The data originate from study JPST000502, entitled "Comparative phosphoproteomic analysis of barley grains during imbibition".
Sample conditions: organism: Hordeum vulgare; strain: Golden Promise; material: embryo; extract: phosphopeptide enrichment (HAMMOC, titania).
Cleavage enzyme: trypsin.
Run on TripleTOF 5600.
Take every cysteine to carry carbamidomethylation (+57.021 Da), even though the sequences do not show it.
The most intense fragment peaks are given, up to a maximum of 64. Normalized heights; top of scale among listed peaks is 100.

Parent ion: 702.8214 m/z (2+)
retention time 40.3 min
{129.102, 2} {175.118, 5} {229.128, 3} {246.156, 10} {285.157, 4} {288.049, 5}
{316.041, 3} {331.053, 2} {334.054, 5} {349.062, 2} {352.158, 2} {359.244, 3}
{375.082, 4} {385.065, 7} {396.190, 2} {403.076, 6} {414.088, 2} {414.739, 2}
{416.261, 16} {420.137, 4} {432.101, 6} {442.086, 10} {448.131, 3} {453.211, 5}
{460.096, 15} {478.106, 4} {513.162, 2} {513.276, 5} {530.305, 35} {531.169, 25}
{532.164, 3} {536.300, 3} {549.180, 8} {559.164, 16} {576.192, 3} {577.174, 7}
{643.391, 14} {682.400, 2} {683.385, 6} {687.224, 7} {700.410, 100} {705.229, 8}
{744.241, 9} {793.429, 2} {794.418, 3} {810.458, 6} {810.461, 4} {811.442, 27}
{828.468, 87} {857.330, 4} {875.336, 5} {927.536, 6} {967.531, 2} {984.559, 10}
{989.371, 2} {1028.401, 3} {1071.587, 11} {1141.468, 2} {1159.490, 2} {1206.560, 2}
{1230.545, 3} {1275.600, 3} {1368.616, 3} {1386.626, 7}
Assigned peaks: no ion series assigned
Best candidate: no peptide assigned
Measured neutral mass: 1403.628 Da